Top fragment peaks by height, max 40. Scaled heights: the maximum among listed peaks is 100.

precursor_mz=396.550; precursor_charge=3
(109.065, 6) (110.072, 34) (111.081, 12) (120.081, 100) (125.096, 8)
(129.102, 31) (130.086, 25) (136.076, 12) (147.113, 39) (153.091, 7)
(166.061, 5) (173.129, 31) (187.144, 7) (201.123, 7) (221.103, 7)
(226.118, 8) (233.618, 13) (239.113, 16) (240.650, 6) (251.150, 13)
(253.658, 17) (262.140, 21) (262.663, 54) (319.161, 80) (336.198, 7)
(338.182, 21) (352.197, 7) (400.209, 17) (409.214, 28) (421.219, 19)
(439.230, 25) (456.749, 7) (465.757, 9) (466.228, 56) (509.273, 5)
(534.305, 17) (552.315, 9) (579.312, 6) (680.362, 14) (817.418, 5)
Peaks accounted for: 110.072 (immonium H) | 120.081 (immonium F) | 129.102 (y1-H2O) | 130.086 (y1-NH3) | 147.113 (y1) | 173.129 (internal-SL-CO) | 201.123 (internal-SL) | 221.103 (internal-HT-H2O) | 233.618 (y4++) | 239.113 (internal-HT) | 251.150 (internal-LH) | 262.140 (y2) | 319.161 (y3) | 338.182 (internal-SLH) | 352.197 (internal-LHT) | 400.209 (y7-H2O++) | 409.214 (y7++) | 439.230 (internal-SLHT) | 456.749 (y8-H2O++) | 465.757 (y8++) | 466.228 (y4) | 509.273 (y9++) | 579.312 (y5) | 680.362 (y6) | 817.418 (y7)
Top candidate: [+42.0106]-KSLHTLFGDK (confidence 90%)
Theoretical neutral mass: 1186.6346 Da
Intensity explained: 76%
Source protein: Albumin (ALB, P02768)
Order taken from the database: none

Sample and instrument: Sample source (organism): Homo sapiens. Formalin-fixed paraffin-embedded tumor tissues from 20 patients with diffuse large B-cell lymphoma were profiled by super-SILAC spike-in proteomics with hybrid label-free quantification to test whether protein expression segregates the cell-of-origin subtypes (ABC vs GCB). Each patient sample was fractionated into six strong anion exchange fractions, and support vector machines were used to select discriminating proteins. Sample conditions: material: formalin-fixed paraffin-embedded tumor tissue; clinical group: diffuse large B-cell lymphoma; mixed: patient tumor and super-SILAC cell line standard; extract: tryptic peptides, strong anion exchange fractionation. The experiment used HCD for fragmentation.